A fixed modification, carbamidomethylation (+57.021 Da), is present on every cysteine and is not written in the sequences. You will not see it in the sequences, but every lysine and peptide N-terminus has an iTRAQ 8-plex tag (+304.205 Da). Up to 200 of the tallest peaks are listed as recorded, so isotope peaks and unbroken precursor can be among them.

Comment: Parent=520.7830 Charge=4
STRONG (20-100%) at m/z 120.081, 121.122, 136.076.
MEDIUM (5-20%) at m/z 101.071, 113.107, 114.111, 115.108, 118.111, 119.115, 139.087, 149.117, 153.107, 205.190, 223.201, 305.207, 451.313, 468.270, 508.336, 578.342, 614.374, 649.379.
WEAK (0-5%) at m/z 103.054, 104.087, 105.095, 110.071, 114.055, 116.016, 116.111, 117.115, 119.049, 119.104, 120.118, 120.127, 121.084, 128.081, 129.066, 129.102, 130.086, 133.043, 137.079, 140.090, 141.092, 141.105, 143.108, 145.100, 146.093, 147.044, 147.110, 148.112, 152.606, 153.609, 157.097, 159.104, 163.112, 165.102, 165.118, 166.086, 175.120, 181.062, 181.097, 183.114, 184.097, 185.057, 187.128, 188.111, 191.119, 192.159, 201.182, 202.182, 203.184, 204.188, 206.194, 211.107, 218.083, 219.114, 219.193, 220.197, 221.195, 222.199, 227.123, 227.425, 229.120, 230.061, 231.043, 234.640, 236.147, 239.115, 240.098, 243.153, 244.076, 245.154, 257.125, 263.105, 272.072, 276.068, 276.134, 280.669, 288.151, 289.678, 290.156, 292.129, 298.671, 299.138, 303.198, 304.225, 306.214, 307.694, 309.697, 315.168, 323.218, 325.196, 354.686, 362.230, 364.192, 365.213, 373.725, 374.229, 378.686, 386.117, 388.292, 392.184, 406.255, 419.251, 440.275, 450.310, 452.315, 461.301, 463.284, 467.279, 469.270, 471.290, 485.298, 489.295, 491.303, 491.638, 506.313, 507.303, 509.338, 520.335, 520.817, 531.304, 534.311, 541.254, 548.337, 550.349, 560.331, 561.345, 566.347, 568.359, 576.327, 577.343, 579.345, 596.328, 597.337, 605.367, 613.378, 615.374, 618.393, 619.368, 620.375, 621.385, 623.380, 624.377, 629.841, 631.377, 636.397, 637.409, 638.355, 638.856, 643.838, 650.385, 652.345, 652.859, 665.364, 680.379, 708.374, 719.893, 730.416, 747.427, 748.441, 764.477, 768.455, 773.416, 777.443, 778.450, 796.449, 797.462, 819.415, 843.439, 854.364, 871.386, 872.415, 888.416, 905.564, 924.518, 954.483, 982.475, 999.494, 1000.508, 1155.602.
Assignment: YQCDKYYK
Estimated probability: 0.99
Modified residues: only the fixed ones | Precursor error: -9.5 ppm | Share of listed intensity explained: 48% | Bonds covered: 6 of 7 | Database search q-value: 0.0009
Ion assignments: 101.071 Imm-Q, 113.107 tag reporter, 114.111 tag reporter, 115.108 tag reporter, 116.111 tag reporter, 117.115 tag reporter, 118.111 tag reporter, 119.104 tag reporter, 119.115 tag reporter, 120.118 tag reporter, 121.122 tag reporter, 133.043 Imm-C(cam), 136.076 Imm-Y, 137.079 Imm-Y isotope, 305.207 tag ion, 307.694 y2++, 440.275 a1, 451.313 y1, 452.315 y1 isotope, 468.270 b1, 469.270 b1 isotope, 596.328 b2, 597.337 b2 isotope, 605.367 y4++, 614.374 y2, 615.374 y2 isotope, 643.838 b5-NH3++, 652.345 b5++, 777.443 y3, 778.450 y3 isotope, 854.364 b4-NH3, 871.386 b4

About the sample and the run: The origin of the sample is Capra hircus. The sample: strain: Anhui white goat; material: ovary; itraq mix: prepubertal and pubertal ovaries. enzyme=trypsin. The spectra were recorded on Q Exactive HF.